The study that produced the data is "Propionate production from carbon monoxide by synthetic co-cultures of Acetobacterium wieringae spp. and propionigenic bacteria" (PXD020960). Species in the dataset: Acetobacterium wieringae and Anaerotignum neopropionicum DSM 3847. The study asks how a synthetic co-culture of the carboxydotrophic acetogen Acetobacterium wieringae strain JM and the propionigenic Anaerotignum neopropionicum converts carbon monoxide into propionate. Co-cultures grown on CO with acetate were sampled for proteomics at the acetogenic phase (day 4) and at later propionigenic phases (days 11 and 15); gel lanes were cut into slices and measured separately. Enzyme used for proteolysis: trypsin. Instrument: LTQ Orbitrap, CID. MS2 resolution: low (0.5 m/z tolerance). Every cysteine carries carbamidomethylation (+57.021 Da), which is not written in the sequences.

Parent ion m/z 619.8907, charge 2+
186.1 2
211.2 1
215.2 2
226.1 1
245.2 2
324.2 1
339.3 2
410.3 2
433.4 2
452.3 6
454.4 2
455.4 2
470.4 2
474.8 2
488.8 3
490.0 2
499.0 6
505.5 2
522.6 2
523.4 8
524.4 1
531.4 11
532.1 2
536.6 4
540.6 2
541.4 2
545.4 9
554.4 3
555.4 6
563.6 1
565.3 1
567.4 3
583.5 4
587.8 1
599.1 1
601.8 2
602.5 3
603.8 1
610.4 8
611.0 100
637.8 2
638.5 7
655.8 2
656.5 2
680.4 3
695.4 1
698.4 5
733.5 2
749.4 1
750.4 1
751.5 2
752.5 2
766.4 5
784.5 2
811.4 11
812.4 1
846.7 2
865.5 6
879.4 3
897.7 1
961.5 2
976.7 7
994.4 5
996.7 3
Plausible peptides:
1. ELGKIDKPILL (prob. 99%)
PTMs: none | Mass error: +1.8 ppm | Protein: 3-deoxy-7-phosphoheptulonate synthase (aroF, A0A1F2PIE3) | Residues: 195-205 | Protein's organism: Acetobacterium wieringae | Observed mass: 1237.767 Da | Peptide ends: one end was not made by the enzyme | Order not fixed by the main ion series: G3-K4, P8-I9
Interpreted peaks:
186.1 2 none
211.2 1 none
215.2 2 none
226.1 1 none
245.2 2 y2
324.2 1 none
339.3 2 none
410.3 2 none
433.4 2 none
452.3 6 none
454.4 2 none
455.4 2 y4
470.4 2 none
474.8 2 none
488.8 3 none
490.0 2 none
499.0 6 y9^2
505.5 2 none
522.6 2 none
523.4 8 b5-H2O
524.4 1 none
531.4 11 none
532.1 2 none
536.6 4 none
540.6 2 none
541.4 2 b5
545.4 9 b10-H2O^2
554.4 3 none
555.4 6 y10^2
563.6 1 none
565.3 1 none
567.4 3 none
583.5 4 y5
587.8 1 none
599.1 1 none
601.8 2 none
602.5 3 none
603.8 1 none
610.4 8 none
611.0 100 precursor-H2O^2
637.8 2 none
638.5 7 none
655.8 2 none
656.5 2 b6
680.4 3 y6-H2O
695.4 1 none
698.4 5 y6
733.5 2 none
749.4 1 none
750.4 1 none
751.5 2 none
752.5 2 none
766.4 5 b7-H2O
784.5 2 b7
811.4 11 y7
812.4 1 y7 isotope
846.7 2 none
865.5 6 none
879.4 3 none
897.7 1 none
961.5 2 none
976.7 7 b9-H2O
994.4 5 b9
996.7 3 y9